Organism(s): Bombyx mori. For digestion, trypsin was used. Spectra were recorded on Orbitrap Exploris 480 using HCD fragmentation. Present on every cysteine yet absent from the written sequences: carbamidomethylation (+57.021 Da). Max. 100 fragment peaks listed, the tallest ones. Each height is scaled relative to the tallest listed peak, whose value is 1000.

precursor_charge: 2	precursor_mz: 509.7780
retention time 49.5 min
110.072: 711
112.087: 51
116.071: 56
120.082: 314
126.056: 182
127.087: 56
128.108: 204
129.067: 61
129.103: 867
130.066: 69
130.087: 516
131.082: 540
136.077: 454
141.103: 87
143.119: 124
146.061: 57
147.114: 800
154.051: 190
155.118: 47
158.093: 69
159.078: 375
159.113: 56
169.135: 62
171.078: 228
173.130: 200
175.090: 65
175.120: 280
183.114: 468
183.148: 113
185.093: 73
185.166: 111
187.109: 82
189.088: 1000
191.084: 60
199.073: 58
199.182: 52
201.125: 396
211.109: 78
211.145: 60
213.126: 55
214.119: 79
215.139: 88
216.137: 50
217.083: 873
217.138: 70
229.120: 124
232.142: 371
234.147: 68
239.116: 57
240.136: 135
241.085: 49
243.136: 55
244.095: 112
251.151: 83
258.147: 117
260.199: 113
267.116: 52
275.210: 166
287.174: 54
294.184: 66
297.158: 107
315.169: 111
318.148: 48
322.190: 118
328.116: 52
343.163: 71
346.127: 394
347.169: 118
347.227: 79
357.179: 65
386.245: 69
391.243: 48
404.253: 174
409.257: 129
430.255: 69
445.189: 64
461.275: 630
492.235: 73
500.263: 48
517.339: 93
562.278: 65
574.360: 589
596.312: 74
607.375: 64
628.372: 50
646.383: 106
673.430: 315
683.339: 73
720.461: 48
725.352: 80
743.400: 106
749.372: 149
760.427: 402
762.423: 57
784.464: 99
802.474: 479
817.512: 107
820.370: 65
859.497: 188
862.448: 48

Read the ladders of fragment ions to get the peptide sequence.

At charge 2+, a precursor m/z of 509.7780 gives a neutral mass of 1017.541 Da.

In the y series, reading runs from the C-terminus and begins at water plus a proton (19.018):
y1 147.114: +128.096 = K
y2 260.199: +113.085 = L/I
y3 347.227: +87.028 = S
y4 404.253: +57.026 = G
y5 461.275: +57.022 = G
y6 574.360: +113.085 = L/I
y7 673.430: +99.070 = V
y8 802.474: +129.044 = E
From the end of the y ladder to the whole peptide (MH+): 216.07 = a gap consistent with D + T, or E + S

The b series goes from the N-terminus, and its starting value is a proton (1.007):
b2 217.083: +216.076 = a gap consistent with D + T, or E + S
b3 346.127: +129.044 = E

That gives <216.076>EVLGGSLK; these steps do not settle the rest. I and L are not distinguished.

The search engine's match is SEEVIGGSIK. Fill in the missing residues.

- SE: calculated 216.075, observed 216.076
The peptide's calculated mass is 1017.534 Da.

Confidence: 99%
Interpreted peaks: 129.103 (y1-18); 130.087 (y1-17); 147.114 (y1); 189.088 (a2); 199.073 (b2-18); 217.083 (b2); 240.136 (internal GSI-18); 258.147 (internal GSI); 260.199 (y2); 315.169 (internal IGGS); 328.116 (b3-18); 346.127 (b3); 347.227 (y3); 386.245 (y4-18); 404.253 (y4); 461.275 (y5); 574.360 (y6); 673.430 (y7); 784.464 (y8-18); 802.474 (y8)